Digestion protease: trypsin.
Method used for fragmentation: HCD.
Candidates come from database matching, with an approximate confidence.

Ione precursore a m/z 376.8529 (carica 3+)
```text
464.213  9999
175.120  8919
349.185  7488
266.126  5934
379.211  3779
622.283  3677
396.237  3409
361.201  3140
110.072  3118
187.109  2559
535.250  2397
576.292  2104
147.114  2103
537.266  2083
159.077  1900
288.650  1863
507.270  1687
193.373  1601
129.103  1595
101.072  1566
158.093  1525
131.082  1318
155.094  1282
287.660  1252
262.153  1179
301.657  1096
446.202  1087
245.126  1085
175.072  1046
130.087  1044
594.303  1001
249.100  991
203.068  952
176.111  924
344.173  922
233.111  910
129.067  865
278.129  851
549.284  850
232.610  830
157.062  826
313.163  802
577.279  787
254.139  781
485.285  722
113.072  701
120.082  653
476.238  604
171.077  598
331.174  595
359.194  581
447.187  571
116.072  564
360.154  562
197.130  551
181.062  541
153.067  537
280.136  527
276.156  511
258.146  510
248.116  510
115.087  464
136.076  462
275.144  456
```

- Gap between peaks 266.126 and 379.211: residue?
  Gap 113.085: leucine or isoleucine (L/I), residue mass 113.084.

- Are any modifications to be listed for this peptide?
  Nope.

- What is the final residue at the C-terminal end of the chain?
  R, that is, arginine.

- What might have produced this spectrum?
  HQLQSADSSR (high, 99%)

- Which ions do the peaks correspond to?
  464.21 y4
175.12 y1
349.19 y3
266.13 b2
379.21 b3
622.28 y6
361.20 b3-H2O
110.07 Imm-H
535.25 y5
576.29 b5-H2O
159.08 internal SA
288.65 b5-H2O++
507.27 b4
101.07 Imm-Q
158.09 y1-NH3
131.08 internal SA-CO
262.15 y2
446.20 y4-H2O
245.13 y2-NH3
175.07 internal SS
594.30 b5
249.10 b2-NH3
203.07 internal DS
232.61 y4++
157.06 internal SS-H2O
577.28 b5-NH3
254.14 b4++
331.17 y3-H2O
447.19 y4-NH3
248.12 b2-H2O

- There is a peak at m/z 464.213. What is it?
  Identity of m/z 464.213: y4 - the last 4 residues (DSSR), charge 1+.

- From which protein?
  Filaggrin (FLG, P20930), residues 712 to 721.